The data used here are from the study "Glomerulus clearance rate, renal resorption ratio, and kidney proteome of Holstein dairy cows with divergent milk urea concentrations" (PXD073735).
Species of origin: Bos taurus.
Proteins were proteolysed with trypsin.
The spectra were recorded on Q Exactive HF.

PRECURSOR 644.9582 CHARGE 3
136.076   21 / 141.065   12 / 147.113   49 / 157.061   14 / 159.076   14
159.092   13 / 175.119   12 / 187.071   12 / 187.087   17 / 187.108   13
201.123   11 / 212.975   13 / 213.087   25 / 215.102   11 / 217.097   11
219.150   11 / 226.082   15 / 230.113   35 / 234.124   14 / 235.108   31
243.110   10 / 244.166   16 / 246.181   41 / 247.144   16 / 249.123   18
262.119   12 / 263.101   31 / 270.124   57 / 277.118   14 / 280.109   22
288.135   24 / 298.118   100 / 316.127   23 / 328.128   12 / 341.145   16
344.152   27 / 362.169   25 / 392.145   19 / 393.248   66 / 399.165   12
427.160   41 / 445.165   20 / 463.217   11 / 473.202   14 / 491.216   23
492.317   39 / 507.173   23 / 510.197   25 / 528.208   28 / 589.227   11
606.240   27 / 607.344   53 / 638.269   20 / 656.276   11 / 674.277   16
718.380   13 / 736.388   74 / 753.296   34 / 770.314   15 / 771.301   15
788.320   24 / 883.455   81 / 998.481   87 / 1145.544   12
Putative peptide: EWETQNFDFEDVFVK
Probability correct: 99%
Theoretical neutral mass: 1931.8578 Da
Precursor mass error: -2.6 ppm
Matched intensity: 70%
Protein match: NADH dehydrogenase [ubiquinone] 1 alpha subcomplex subunit 9, mitochondrial (NDUFA9, P34943)
Residues: 133-147
Precursor neutral mass: 1931.853 Da
Order not fixed by the main ion series: E1-W2, E3-Q5
Peak annotations: y1 = 147.113; y2 = 246.181; y3 = 393.248; y4 = 492.317; y5 = 607.344; y6 = 736.388; y7 = 883.455; y8 = 998.481; y9 = 1145.544; b2 = 316.127; b5 = 674.277; b6 = 788.320; y6-H2O = 718.380; b2-H2O = 298.118; b3-H2O = 427.160; b4-H2O = 528.208; b6-H2O = 770.314; b6-NH3 = 771.301; a2 = 288.135; int. DV-CO = 187.108; int. DV = 215.102; int. VF-CO = 219.150; int. TQ = 230.113; int. NF-CO = 234.124; int. FD-CO = 235.108; int. QN = 243.110; int. VF = 247.144; int. FE-CO = 249.123; int. NF = 262.119; int. FD = 263.101; int. FE = 277.118; int. DVF = 362.169; int. DFE = 392.145; int. ETQN = 473.202; int. FEDV = 491.216; int. DFED = 507.173; Imm-W = 159.092